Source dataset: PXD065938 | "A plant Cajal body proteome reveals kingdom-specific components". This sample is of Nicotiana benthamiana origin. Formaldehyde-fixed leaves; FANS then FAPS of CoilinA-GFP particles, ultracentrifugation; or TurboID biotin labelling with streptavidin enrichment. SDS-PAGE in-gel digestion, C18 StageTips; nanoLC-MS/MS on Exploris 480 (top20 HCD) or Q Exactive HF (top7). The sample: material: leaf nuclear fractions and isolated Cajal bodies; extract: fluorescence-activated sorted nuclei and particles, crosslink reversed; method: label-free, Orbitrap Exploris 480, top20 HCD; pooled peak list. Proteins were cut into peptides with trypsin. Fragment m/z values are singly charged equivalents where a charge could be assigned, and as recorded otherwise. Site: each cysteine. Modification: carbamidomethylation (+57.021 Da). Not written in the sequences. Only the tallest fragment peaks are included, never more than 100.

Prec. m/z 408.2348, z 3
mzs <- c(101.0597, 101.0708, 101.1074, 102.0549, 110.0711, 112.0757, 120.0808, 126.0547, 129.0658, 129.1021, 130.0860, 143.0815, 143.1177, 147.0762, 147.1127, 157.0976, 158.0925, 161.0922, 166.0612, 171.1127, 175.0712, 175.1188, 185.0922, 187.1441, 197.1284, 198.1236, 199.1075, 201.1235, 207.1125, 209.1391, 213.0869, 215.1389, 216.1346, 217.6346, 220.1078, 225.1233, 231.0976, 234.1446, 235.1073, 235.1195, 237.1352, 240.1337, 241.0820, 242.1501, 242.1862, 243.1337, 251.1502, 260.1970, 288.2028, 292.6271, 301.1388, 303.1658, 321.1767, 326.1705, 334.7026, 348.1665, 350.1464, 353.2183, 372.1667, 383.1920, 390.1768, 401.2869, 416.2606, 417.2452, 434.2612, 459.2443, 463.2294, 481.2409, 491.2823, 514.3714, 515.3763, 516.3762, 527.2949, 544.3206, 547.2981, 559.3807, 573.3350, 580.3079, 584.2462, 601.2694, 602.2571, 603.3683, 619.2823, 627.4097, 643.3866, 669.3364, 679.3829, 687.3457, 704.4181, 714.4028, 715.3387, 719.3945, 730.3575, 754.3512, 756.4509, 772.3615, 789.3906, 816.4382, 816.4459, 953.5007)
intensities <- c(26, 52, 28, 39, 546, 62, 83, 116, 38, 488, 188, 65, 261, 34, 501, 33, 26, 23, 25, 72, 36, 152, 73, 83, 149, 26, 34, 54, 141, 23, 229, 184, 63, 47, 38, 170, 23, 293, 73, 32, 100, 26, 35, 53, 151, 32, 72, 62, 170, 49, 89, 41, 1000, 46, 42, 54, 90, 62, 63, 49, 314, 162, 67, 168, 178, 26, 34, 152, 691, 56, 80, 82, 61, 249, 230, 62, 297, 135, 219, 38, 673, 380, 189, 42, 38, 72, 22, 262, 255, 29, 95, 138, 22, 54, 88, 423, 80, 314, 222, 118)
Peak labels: immonium Q 101.07, immonium E 102.05, immonium H 110.07, y(1)-NH3 158.09, y(1) 175.12, b(2) 251.15, y(2) 288.20, y(3) 416.26, b(8)-H2O++ 459.24, b(4)-H2O 463.23, b(4) 481.24, y(4)-NH3 527.29, y(4) 544.32, b(5) 580.31, y(5) 643.39, b(6) 679.38
Best hit: HITEVVQQIR
Probability: 0.90
PTMs: none | Formula: C53H91N17O16 | Monoisotopic mass: 1221.6830 Da | Precursor mass error: -0.3 ppm | Share of listed intensity explained: 13% | Bonds covered: 7 of 9 | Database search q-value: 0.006 | Order not shown by the fragments: H1-I2, T3-E4